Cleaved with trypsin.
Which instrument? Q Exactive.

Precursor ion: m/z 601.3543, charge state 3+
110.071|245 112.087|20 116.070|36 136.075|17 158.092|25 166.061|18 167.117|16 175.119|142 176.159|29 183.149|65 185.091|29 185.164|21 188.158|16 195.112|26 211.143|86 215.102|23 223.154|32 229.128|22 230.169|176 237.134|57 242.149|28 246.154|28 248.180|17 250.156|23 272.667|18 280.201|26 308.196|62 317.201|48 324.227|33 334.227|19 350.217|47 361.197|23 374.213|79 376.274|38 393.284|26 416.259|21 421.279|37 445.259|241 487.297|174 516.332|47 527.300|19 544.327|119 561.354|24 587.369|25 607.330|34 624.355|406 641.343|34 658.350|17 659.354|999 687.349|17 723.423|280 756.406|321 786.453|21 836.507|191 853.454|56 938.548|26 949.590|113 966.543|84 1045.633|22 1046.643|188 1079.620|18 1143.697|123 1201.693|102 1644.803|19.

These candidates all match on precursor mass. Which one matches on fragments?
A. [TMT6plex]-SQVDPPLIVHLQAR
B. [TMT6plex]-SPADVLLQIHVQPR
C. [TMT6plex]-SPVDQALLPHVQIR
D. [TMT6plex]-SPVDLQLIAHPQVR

A, peptide [TMT6plex]-SQVDPPLIVHLQAR. Matched fragment ions of the b and y series: 18 for A, 3 for B, 5 for C and 3 for D.

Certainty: 0.99
Fragment assignments:
imm(H): 110.071
imm(R-NH3): 112.087
y1-NH3: 158.092
int PP-CO: 167.117
y1: 175.119
int PL-CO: 183.149
int PP: 195.112
int PL: 211.143
int VD: 215.102
y2-NH3: 229.128
whole tag: 230.169
int VH: 237.134
int LQ: 242.149
y2: 246.154
int PPL: 308.196
b1: 317.201
int PLI: 324.227
int IVH: 350.217
y3: 374.213
int PPLI: 421.279
b2: 445.259
y4: 487.297
a3: 516.332
b3-NH3: 527.300
b3: 544.327
y5-NH3: 607.330
y5: 624.355
b4-H2O: 641.343
b4: 659.354
y6: 723.423
b5: 756.406
y7: 836.507
b6: 853.454
a7: 938.548
y8: 949.590
b7: 966.543
y9: 1046.643
b8: 1079.620
y10: 1143.697